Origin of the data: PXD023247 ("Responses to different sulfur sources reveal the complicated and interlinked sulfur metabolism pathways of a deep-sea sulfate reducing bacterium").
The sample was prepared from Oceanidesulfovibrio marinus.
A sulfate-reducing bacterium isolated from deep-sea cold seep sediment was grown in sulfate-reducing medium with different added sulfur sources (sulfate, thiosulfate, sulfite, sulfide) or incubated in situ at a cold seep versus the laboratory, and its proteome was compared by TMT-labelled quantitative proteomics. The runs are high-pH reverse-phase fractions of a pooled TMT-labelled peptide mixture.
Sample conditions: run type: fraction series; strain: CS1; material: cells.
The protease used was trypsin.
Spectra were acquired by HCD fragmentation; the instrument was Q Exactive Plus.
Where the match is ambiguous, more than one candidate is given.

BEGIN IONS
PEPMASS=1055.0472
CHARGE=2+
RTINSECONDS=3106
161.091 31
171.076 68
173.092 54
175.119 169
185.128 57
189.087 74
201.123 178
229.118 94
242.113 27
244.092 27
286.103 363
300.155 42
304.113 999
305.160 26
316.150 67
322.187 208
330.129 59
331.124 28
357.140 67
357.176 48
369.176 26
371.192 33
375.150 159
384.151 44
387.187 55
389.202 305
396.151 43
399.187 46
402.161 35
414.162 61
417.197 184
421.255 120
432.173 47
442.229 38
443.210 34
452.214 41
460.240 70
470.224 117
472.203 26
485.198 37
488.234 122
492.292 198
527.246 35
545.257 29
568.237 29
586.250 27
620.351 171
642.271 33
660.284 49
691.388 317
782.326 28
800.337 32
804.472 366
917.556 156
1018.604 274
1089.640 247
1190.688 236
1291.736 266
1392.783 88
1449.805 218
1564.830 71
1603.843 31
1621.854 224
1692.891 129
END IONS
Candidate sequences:
#1 TSDIAGDGTTTATILAQAVFR: 0.99
Mods: none
Elemental formula: C90H149N25O33
Theoretical neutral mass: 2108.0750 Da
Error: +2.3 ppm
Intensity explained: 91%
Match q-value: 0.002
Species: Oceanidesulfovibrio marinus
Order taken from the database: T1-S2
Fragment assignments: 304.11 b3, 804.47 y7, 286.10 b3-18, 691.39 y6, 389.20 a4, 1018.60 y9, 1291.74 y12, 1089.64 y10, 1190.69 y11, 1621.85 y16, 1449.81 y14, 322.19 y2, 492.29 y4, 417.20 b4, 201.12 internal DI-28, 620.35 y5, 175.12 y1, 375.15 internal DGTT, 917.56 y8, 1692.89 y17, 488.23 b5, 421.26 y3, 470.22 b5-18, 229.12 internal DI, 1392.78 y13, 189.09 b2, 1564.83 y15, 460.24 a5, 171.08 b2-18, 316.15 internal SDI, 185.13 internal IA, 387.19 internal SDIA, 173.09 internal TA, 660.28 b7, 357.18 internal DIAG, 399.19 b4-18, 300.16 internal DIA, 527.25 b6-18, 642.27 b7-18, 800.34 b9-18, 1603.84 y16-18, 161.09 a2, 545.26 b6, 331.12 internal GDGT, 244.09 internal AGD, 305.16 y2-17